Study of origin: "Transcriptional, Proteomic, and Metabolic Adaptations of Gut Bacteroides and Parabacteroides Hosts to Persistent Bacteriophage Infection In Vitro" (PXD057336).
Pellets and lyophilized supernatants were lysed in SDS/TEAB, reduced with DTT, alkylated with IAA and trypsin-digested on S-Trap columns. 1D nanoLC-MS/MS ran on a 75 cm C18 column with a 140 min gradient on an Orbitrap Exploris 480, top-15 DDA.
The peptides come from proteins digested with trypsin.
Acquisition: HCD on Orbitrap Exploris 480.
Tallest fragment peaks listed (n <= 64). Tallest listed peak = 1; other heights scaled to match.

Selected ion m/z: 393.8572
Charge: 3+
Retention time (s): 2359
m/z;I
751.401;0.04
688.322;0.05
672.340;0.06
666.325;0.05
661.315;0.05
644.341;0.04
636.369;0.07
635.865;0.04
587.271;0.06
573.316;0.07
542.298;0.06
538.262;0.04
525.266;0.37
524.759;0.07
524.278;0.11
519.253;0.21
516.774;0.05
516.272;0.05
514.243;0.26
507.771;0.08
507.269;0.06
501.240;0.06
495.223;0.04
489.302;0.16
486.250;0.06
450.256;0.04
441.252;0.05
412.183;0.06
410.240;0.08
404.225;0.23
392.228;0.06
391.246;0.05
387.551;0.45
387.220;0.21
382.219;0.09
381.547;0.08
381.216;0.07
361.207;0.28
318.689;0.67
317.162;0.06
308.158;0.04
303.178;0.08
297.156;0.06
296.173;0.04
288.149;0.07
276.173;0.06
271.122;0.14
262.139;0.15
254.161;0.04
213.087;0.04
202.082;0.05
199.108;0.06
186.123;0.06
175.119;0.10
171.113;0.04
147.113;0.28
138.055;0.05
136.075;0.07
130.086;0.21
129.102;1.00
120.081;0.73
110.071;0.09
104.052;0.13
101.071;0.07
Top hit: MRPEFDTQR
Chance of being right: 0.99
Molecular formula: C49H78N16O16S
Calculated mass: 1178.5502 Da
Error: -0.4 ppm
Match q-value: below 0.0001
Neutral mass: 1178.550 Da
Stretches of unproven order: P3-E4
What each peak is: y1 +R 175.12, y2 +Q 303.18, y3 +T 404.23, y4 +D 519.25, y5 +F 666.33, y8²⁺ +RPE 524.76, b2 +MR 288.15, b4 +PE 514.24, b5 +F 661.32, y4-H2O 501.24, b2-NH3 271.12, a4 486.25, immonium Q 101.07, immonium M 104.05, immonium F 120.08